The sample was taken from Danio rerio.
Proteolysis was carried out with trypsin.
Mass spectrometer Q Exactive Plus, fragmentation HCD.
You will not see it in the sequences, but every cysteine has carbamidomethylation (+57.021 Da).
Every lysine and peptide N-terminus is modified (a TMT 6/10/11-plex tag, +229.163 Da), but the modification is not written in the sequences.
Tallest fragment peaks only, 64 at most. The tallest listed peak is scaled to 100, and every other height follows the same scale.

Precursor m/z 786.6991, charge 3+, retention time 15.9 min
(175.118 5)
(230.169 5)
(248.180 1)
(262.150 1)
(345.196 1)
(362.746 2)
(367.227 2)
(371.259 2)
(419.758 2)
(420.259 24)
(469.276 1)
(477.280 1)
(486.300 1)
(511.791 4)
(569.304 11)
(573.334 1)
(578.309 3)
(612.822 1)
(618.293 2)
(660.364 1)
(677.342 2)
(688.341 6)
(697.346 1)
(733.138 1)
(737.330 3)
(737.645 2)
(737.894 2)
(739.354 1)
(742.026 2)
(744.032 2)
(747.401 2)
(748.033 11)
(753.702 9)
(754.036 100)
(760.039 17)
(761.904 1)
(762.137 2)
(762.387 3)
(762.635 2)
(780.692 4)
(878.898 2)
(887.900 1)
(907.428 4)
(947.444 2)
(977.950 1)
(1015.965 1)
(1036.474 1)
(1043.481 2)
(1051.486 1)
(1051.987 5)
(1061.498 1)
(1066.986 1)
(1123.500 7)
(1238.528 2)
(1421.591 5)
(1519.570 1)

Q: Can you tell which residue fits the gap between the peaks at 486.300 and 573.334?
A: The distance between the peaks is 87.034, which fits the residue mass of serine (S), 87.032.

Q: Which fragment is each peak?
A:
  175.118 y1
  486.300 y4
  573.334 y5
  660.364 y6
  747.401 y7
  907.428 y8
  1036.474 y9
  1123.500 y10
  1238.528 y11
  1519.570 y14
  367.227 b1
  362.746 b2++
  420.259 b3++
  477.280 b5++
  618.293 b7++
  469.276 y4-NH3
  1421.591 y14-H3PO4
  947.444 y16-H3PO4++
  511.791 b6-H3PO4++
  569.304 b7-H3PO4++
  612.822 b8-H3PO4++
  677.342 b9-H3PO4++
  887.900 b13-H3PO4++
  754.036 p-H3PO4+++
  780.692 p-H2O+++
  230.169 whole tag

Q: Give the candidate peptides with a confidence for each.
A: HKDGGS[+79.9663]DSECSSSPTLR
Certainty: secure, 99%
Alternative assignments: none close